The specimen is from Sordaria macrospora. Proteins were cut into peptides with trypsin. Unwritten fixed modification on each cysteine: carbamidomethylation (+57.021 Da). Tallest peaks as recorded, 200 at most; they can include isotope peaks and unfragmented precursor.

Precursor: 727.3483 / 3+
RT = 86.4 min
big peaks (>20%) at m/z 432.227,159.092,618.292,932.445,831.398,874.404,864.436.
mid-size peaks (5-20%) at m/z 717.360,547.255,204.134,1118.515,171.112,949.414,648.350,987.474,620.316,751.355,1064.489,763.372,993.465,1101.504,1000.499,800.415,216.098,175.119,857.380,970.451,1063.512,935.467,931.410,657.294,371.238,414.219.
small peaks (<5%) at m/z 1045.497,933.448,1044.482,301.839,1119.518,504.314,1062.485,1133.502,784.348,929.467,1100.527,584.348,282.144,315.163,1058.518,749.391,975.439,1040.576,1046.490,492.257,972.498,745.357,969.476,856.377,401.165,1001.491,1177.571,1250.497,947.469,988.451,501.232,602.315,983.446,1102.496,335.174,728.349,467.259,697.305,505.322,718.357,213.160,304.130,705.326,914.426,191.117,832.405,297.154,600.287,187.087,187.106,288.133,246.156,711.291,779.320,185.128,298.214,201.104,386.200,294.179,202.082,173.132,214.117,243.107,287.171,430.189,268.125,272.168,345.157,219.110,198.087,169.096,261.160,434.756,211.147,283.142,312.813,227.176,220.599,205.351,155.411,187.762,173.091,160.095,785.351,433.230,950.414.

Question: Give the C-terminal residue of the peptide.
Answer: It is lysine (K).

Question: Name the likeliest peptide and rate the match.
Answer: VASGGLDDSFLWTNVADPMGK (almost certain, 99%)

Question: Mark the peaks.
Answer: 204.134 = y2 +GK, 335.174 = y3 +M, 432.227 = y4 +P, 547.255 = y5 +D, 618.292 = y6 +A, 717.360 = y7 +V, 831.398 = y8 +N, 932.445 = y9 +T, 1118.515 = y10 +W, 171.112 = b2 +VA, 315.163 = b4 +SG, 600.287 = b7 +GLD, 949.414 = b10 +DSF, 187.106 = y2-NH3, 414.219 = y4-H2O, 914.426 = y9-H2O, 1100.527 = y10-H2O, 1101.504 = y10-NH3, 297.154 = b4-H2O, 467.259 = b6-H2O, 697.305 = b8-H2O, 784.348 = b9-H2O, 931.410 = b10-H2O, 1044.482 = b11-H2O, 287.171 = a4, 198.087 = TN-H2O internal, 202.082 = SGG internal, 214.117 = NV internal, 216.098 = TN internal, 261.160 = FL internal, 288.133 = WT internal, 386.200 = TNVA internal, 401.165 = GLDD internal, 159.092 = imm W, 160.095 = imm W 13C, 433.230 = y4 13C, 718.357 = y7 13C, 785.351 = b9-H2O 13C, 832.405 = y8 13C, 933.448 = y9 13C, 950.414 = b10 13C, 1119.518 = y10 13C

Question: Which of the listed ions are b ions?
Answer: b2, b4, b7 and b10.

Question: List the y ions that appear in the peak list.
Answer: y2, y3, y4, y5, y6, y7, y8, y9 and y10.

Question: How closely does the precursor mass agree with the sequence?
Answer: Since the calculated m/z is 727.3491, the error works out to -1.1 ppm.